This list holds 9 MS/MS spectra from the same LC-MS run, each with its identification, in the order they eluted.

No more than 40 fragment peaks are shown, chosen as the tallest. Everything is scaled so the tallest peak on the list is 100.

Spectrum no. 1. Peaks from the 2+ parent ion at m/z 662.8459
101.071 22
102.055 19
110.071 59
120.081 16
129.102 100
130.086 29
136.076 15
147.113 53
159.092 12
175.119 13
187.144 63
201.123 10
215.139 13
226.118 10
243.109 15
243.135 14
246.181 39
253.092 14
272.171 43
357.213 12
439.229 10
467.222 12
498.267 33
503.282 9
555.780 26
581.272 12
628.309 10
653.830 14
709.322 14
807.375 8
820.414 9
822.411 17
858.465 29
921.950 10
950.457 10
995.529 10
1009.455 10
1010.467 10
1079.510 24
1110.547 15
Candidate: TLDHNQLQEVK [99%]
Annotated peaks: y_1-H2O = 129.10; a_2 = 187.14; Imm-H = 110.07; y_1 = 147.11; y_2 = 246.18; y_8(2+) = 498.27; y_1-NH3 = 130.09; y_7 = 858.47; y_9(2+) = 555.78; b_9 = 1079.51; Imm-Q = 101.07; Imm-E = 102.06; b_7 = 822.41; y_9 = 1110.55; int NQ = 243.11; int DH = 253.09; b_6 = 709.32; b_2 = 215.14; y_3-H2O = 357.21; b_5 = 581.27; b_4 = 467.22; a_4 = 439.23; b_8 = 950.46; y_8 = 995.53; y_4 = 503.28

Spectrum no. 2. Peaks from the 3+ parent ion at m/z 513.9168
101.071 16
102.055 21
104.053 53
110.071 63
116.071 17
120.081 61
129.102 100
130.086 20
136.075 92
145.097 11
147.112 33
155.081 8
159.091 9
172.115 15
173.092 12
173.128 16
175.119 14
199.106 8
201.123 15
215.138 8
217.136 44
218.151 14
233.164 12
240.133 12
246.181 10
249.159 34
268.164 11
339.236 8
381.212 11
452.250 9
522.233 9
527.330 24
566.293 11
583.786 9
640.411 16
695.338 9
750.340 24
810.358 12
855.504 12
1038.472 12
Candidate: MLEKDIDENAYAK [99%]
Annotated peaks: y_1-H2O = 129.10; Imm-Y = 136.08; Imm-M = 104.05; a_2 = 217.14; y_1 = 147.11; Imm-E = 102.06; y_1-NH3 = 130.09; y_2-NH3 = 201.12; y_2 = 218.15; y_7 = 810.36; y_9 = 1038.47; y_3 = 381.21; y_5 = 566.29; y_6 = 695.34; y_10(2+) = 583.79; y_4 = 452.25

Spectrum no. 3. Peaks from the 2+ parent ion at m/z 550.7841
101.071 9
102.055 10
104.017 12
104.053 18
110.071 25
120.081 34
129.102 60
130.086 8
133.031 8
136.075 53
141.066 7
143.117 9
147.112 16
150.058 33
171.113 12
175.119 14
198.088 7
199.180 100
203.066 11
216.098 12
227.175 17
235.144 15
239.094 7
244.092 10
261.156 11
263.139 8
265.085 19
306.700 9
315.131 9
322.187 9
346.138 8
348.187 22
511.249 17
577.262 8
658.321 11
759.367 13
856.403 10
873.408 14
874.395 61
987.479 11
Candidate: IIN(deam)TFYSNK [99%]
Annotated peaks: a_2 = 199.18; y_7 = 874.40; y_1-H2O = 129.10; Imm-Y = 136.08; Imm-F = 120.08; y_3 = 348.19; y_4 = 511.25; b_2 = 227.18; y_1 = 147.11; y_6 = 759.37; y_5 = 658.32; y_8 = 987.48; y_2 = 261.16; y_1-NH3 = 130.09

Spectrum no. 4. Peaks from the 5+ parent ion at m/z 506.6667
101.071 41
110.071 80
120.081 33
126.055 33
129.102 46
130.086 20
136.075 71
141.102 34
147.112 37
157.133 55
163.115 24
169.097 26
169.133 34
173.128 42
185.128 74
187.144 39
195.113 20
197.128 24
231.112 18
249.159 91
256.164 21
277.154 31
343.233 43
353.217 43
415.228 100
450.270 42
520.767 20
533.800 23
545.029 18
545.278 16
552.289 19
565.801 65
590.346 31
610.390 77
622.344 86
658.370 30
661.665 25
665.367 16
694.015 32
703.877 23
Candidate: LAAPPPPVLM(ox)HHGESSQVLHPGNK [90%]
Annotated peaks: y_4 = 415.23; Imm-H = 110.07; b_2 = 185.13; a_2 = 157.13; y_1-H2O = 129.10; b_4 = 353.22; b_5 = 450.27; Imm-Q = 101.07; y_1 = 147.11; y_19(3+) = 694.02; y_18(3+) = 661.67; b_3 = 256.16; y_1-NH3 = 130.09; y_5 = 552.29; y_6 = 665.37

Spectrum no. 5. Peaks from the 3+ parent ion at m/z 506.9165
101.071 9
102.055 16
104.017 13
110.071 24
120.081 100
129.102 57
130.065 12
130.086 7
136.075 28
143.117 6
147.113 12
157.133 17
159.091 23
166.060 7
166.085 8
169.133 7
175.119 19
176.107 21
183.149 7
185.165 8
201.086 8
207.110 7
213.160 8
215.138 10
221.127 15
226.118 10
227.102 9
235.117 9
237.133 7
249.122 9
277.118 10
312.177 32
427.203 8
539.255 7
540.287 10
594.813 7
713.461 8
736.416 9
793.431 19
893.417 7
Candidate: FTNSFEGPVLDHR [99%]
Annotated peaks: Imm-F = 120.08; y_2 = 312.18; Imm-H = 110.07; y_1 = 175.12; y_7 = 793.43; Imm-E = 102.06; a_2 = 221.13; y_4 = 540.29; int FE = 277.12; y_6 = 736.42; b_2 = 249.12; int VL-CO = 185.17; int VL = 213.16; y_3 = 427.20

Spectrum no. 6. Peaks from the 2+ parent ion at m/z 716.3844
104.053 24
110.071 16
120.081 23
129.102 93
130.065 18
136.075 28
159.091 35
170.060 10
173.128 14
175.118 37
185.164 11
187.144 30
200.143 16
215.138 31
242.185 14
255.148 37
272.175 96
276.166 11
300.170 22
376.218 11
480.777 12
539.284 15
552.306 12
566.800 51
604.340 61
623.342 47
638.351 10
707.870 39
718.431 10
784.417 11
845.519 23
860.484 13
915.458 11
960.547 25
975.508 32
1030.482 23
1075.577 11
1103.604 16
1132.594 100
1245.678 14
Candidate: WLGN(deam)DKISQLTR [99%]
Annotated peaks: y_10 = 1132.59; a_2 = 272.18; y_5 = 604.34; y_10(2+) = 566.80; y_11(2+) = 623.34; p-NH3(2+) = 707.87; y_1 = 175.12; Imm-W = 159.09; int LT = 215.14; int LT-CO = 187.14; y_8 = 960.55; y_7 = 845.52; b_2 = 300.17; y_11 = 1245.68; int KI = 242.19; y_8(2+) = 480.78; b_8 = 915.46; y_2 = 276.17; y_9 = 1075.58

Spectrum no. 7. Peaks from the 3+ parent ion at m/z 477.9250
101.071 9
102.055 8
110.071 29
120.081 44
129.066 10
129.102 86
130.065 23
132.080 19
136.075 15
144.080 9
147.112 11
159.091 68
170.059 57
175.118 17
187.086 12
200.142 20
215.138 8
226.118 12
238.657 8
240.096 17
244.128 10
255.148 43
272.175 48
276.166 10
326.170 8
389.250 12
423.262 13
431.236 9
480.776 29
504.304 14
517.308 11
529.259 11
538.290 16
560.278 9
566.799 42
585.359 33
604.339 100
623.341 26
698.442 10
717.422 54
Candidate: WLGN(deam)DKISQLTR [99%]
Annotated peaks: y_5 = 604.34; Imm-W = 159.09; y_6 = 717.42; a_2 = 272.18; y_10(2+) = 566.80; y_8(2+) = 480.78; y_11(2+) = 623.34; y_1 = 175.12; y_9(2+) = 538.29; y_7(2+) = 423.26; y_3 = 389.25; y_4 = 517.31; int DK = 244.13; y_2 = 276.17; Imm-Q = 101.07; int LT = 215.14

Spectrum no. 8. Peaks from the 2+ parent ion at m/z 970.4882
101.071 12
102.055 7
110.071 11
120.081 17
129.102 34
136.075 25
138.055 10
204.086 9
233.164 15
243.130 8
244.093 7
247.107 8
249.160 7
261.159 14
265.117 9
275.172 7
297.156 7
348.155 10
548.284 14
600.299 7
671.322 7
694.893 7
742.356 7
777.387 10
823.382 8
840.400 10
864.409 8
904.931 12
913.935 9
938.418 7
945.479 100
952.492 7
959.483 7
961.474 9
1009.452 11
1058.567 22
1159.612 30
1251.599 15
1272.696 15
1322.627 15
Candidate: YTTSSQLTLPATQC(cam)LAGK [90%]
Annotated peaks: y_9 = 945.48; y_1-H2O = 129.10; y_11 = 1159.61; Imm-Y = 136.08; y_10 = 1058.57; y_12 = 1272.70; y_5 = 548.28; Imm-Q = 101.07; y_7 = 777.39; b_3-H2O = 348.16; b_2 = 265.12; b_2-H2O = 247.11; b_8-H2O = 864.41; y_3 = 275.17

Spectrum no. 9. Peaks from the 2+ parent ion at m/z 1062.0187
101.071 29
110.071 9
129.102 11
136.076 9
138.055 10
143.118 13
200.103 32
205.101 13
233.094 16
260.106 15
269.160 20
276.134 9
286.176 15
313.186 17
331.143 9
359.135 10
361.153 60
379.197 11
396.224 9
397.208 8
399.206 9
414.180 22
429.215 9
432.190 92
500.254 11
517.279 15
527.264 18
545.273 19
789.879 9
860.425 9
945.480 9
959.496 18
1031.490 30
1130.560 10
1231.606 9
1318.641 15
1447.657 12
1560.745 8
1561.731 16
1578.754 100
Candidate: TMQALPYSTVGNSNNYLHL [99%]
Annotated peaks: y_14 = 1578.75; b_4 = 432.19; b_3 = 361.15; int QA = 200.10; y_9 = 1031.49; Imm-Q = 101.07; b_4-H2O = 414.18; y_2 = 269.16; b_5 = 545.27; b_5-H2O = 527.26; int QAL = 313.19; y_14-NH3 = 1561.73; b_2 = 233.09; int MQ = 260.11; y_12 = 1318.64; a_5 = 517.28; a_2 = 205.10; b_14-NH3 = 1447.66; y_10 = 1130.56; int MQA = 331.14; y_11 = 1231.61; y_14(2+) = 789.88; Imm-H = 110.07; y_7 = 860.43; Imm-Y = 136.08; y_14-H2O = 1560.75

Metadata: The sample material stems from Homo sapiens. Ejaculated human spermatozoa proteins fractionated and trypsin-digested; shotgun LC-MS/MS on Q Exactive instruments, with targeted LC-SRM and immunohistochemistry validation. Fragment ions were generated by HCD.